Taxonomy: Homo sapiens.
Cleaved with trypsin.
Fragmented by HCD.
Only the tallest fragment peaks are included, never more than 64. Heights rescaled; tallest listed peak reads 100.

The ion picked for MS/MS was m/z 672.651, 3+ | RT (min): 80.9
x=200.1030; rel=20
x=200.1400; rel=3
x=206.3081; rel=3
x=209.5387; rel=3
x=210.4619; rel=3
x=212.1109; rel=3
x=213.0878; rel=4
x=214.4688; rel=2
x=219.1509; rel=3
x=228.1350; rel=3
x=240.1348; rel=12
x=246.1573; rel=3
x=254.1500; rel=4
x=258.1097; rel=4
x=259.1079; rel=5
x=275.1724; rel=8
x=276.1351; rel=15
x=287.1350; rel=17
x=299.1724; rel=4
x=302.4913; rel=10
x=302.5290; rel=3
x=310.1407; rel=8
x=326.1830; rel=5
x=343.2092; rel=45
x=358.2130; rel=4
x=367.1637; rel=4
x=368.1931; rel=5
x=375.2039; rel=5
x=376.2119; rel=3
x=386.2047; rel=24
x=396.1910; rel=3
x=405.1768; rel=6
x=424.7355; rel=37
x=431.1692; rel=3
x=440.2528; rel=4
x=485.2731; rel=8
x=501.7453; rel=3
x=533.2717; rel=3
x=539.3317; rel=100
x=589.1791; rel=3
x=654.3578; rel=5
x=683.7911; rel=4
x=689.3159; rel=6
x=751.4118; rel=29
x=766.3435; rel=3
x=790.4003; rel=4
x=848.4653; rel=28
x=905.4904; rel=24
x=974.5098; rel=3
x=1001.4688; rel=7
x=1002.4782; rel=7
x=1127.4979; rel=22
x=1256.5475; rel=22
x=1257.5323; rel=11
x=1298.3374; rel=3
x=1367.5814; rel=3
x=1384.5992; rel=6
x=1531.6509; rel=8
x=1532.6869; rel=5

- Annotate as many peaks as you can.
  246.1573 = y2, 343.2092 = y3, 539.3317 = y5, 654.3578 = y6, 751.4118 = y7, 376.2119 = y7++, 848.4653 = y8, 424.7355 = y8++, 905.4904 = y9, 1127.4979 = y10, 1256.5475 = y11, 1384.5992 = y12, 766.3435 = y13++, 386.2047 = b4, 485.2731 = b5, 326.1830 = y3-NH3, 1367.5814 = y12-NH3, 683.7911 = y12-H2O++, 240.1348 = b3-H2O, 368.1931 = b4-H2O, 200.1030 = int(AQ), 200.1400 = int(QV-CO), 213.0878 = int(PD), 228.1350 = int(QV), 258.1097 = int(QE), 276.1351 = int(FQ), 287.1350 = int(SAQ), 299.1724 = int(AQV), 310.1407 = int(PPD), 367.1637 = int(GPPD), 375.2039 = int(QVF), 405.1768 = int(FQE)

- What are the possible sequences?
  VSAQVFQEC[+119.0041]GPPDPVPAR (0.90)

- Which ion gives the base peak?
  m/z 539.3317 is due to y5, that is, the last 5 residues (PVPAR), charge 1+.